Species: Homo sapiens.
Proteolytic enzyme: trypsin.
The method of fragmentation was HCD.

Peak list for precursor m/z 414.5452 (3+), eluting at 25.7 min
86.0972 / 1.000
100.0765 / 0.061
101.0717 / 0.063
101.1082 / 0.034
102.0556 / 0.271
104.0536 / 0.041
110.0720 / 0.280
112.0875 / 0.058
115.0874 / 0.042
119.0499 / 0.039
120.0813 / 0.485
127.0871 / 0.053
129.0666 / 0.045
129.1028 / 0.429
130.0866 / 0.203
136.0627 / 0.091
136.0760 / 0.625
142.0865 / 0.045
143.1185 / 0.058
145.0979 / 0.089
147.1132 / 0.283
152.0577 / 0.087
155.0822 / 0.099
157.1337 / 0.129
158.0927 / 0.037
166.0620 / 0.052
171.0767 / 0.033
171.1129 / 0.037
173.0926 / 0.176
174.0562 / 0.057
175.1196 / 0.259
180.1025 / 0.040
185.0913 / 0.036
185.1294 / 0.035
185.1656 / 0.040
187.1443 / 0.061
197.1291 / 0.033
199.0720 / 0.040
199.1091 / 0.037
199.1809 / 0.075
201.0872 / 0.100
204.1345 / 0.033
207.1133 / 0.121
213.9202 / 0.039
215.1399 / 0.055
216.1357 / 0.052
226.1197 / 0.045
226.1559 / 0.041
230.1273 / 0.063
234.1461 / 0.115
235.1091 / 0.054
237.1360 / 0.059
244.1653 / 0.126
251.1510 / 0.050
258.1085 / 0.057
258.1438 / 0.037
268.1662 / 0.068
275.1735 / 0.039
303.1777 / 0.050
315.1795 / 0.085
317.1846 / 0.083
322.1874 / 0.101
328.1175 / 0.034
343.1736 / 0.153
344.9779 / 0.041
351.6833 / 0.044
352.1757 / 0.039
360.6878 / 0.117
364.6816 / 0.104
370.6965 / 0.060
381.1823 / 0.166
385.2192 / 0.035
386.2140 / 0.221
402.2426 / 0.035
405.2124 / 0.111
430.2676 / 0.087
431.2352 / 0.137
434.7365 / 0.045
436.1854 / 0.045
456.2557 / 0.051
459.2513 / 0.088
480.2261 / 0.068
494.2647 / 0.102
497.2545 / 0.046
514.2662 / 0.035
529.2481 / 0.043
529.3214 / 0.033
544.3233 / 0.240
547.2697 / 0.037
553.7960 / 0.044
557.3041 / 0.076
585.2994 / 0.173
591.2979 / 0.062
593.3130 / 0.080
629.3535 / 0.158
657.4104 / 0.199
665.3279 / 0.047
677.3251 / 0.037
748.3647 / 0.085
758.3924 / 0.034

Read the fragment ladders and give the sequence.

Precursor m/z 414.5452 at 3+ works out to 1240.614 Da neutral mass.

The y series goes from the C-terminus, and its starting value is water plus a proton (19.018):
y1 147.1132: +128.0954 = K
y2 234.1461: +87.0329 = S
y3 381.1823: +147.0362 = M(+15.99)
y4 494.2647: +113.0824 = L/I
Spacing between the final y ion and MH+: 747.36 = residues left unassigned

b ladder (N-terminus first), start = proton (1.007):
b2 185.1294: +184.1221 = possibly A + L/I (order not shown)
b4 456.2557: +271.1263 = possibly D + R (order not shown)
b5 585.2994: +129.0437 = E
b6 748.3647: +163.0653 = Y

Result: [gap 184.1221][gap 271.1263]EYLM[Oxidation]SK, incomplete where a mass is shown. Mass does not tell L from I, so L stands for either.

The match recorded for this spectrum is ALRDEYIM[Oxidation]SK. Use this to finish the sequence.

AL weighs 184.121, for the gap of 184.1221.
RD weighs 271.128, for the gap of 271.1263.
Peptide mass: 1240.612 Da (calculated).

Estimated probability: 0.99
Labelled peaks:
  147.11 y1
  234.15 y2
  381.18 y3
  494.26 y4
  529.25 y8++
  185.13 b2
  456.26 b4
  585.30 b5
  748.36 b6
  431.24 b7++
  129.10 y1-H2O
  130.09 y1-NH3
  216.14 y2-H2O
  317.18 y3-CH4SO
  430.27 y4-CH4SO
  497.25 y8-CH4SO++
  157.13 a2
  557.30 a5
  385.22 int LRD
  514.27 int LRDE
  86.10 imm(L/I)
  101.11 imm(K)
  102.06 imm(E)
  104.05 imm(M)
  112.09 imm(R-NH3)
  136.08 imm(Y)